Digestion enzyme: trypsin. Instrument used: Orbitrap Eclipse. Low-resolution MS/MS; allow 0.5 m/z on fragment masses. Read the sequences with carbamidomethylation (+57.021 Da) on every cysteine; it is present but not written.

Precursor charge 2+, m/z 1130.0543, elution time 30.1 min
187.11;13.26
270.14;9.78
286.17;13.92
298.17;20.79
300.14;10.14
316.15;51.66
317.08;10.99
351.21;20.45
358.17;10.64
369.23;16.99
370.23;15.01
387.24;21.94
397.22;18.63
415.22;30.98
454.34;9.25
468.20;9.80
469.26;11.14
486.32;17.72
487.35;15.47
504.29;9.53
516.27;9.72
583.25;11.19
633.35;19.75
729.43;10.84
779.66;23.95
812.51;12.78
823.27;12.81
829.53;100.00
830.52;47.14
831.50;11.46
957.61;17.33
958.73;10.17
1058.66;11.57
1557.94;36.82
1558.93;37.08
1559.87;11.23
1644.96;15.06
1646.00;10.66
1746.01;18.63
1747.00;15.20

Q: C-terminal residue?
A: K, lysine.

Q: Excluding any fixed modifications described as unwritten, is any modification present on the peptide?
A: No modifications to list.

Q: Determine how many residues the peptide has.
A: Peptide length = 21 residues.

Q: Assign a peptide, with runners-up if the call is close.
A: EGEVVTSPSDEATKPVEQQTK - almost certain, 99%

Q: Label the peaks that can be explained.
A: y4 504.29 | y5 633.35 | y7 829.53 | y8 957.61 | y9 1058.66 | y14 1557.94 | y14^2+ 779.66 | y15 1644.96 | y15^2+ 823.27 | y16 1746.01 | b2 187.11 | b3 316.15 | b4 415.22 | y7-NH3 812.51 | b3-H2O 298.17 | b4-H2O 397.22 | a4 387.24 | a5 or y4-H2O 486.32 | y7 isotope 830.52 | y8 isotope 958.73 | y14 isotope 1558.93 | y15 isotope 1646.00 | y16 isotope 1747.00